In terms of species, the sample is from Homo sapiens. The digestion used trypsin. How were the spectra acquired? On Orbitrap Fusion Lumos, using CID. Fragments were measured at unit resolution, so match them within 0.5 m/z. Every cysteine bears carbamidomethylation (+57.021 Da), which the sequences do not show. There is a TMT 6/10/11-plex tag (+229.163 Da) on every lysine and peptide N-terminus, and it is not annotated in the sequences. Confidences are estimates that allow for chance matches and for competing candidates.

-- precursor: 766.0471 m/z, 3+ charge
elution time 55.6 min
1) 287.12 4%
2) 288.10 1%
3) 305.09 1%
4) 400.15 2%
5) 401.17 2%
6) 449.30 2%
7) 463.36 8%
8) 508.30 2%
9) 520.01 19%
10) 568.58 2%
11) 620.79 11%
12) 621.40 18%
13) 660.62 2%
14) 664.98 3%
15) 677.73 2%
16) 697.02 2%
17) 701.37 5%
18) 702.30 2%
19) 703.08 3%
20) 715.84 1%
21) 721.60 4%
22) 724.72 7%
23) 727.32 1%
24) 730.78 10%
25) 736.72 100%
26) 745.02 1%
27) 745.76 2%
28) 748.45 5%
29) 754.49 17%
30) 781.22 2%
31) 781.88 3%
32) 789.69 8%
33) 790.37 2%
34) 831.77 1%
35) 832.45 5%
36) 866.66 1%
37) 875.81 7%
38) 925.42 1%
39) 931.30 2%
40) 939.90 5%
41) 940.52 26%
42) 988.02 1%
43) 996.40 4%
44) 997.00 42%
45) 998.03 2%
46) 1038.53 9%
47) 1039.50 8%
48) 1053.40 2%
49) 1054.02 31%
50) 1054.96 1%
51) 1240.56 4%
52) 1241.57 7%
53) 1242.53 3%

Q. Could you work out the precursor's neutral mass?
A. Applying (m/z − 1.00728) × 3 yields 2295.119 Da.

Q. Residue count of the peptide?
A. 19 residues in total.

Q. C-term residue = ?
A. A, alanine.

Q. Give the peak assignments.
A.
ion	m/z
y3-18	287.12
y4-18	400.15
b6^2	463.36
b7^2	520.01
y12-18^2	620.79
b4	701.37
b4 iso1	702.30
b11^2	724.72
b15^2	939.90
b16^2	996.40
b7	1038.53
y12-18	1240.56
y12-17	1241.57
y12-17 iso1	1242.53

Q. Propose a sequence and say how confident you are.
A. ENLDSHLPPSQNTSELNTA, probability 0.99

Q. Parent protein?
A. Cyclin-dependent kinase 6 (CDK6, Q00534), residues 308 to 326.

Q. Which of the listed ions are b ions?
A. b4, b6, b7, b11, b15 and b16.